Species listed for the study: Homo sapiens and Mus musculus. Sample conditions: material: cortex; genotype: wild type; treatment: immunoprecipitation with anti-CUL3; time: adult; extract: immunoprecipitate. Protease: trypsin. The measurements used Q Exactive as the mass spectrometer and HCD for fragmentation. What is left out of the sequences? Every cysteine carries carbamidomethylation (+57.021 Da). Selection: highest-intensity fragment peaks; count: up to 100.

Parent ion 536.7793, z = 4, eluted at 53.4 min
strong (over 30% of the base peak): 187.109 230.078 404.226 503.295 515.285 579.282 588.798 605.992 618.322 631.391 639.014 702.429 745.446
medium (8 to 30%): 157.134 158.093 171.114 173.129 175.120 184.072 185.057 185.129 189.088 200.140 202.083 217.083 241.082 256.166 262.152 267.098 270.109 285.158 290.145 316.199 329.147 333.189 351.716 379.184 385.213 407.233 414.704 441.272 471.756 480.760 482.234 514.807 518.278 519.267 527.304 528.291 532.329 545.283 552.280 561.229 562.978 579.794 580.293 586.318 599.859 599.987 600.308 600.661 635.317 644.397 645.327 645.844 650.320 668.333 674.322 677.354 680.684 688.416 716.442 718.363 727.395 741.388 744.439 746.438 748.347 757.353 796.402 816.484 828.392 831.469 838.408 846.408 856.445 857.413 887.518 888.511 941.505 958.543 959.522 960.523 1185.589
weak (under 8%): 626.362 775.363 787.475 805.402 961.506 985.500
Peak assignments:
ion	m/z
y1 +R	175.120
y3 +TG	333.189
y4 +A	404.226
y5 +V	503.295
y6 +K	631.391
y6++	316.199
y7 +A	702.429
y7++	351.716
y8 +E	831.469
y9++ +E	480.760
y10++ +E	545.283
y11++ +S	588.798
y15+++	562.978
y16+++ +E	605.992
y17+++ +V	639.014
y18+++ +D	677.354
b2 +ND	230.078
b3 +V	329.147
b18++	985.500
y1-NH3	158.093
y8-H2O++	407.233
y9-H2O++	471.756
y11-H2O++	579.794
b7-NH3	838.408
a2	202.083
VA internal	171.114
SE-CO internal	189.088
AK internal	200.140
SE internal	217.083
Best candidate: NDVERLQLSEEEAKVATGR, 99%
Mods: none; Formula: C88H150N28O34; Precursor mass error: +0.5 ppm; Share of listed intensity explained: 41%; Protein match: Unconventional myosin-Va (Myo5a, Q99104); Location: 966-984; Taxon: Mus musculus; Residues whose order the peaks leave open: R5-L8, T17-G18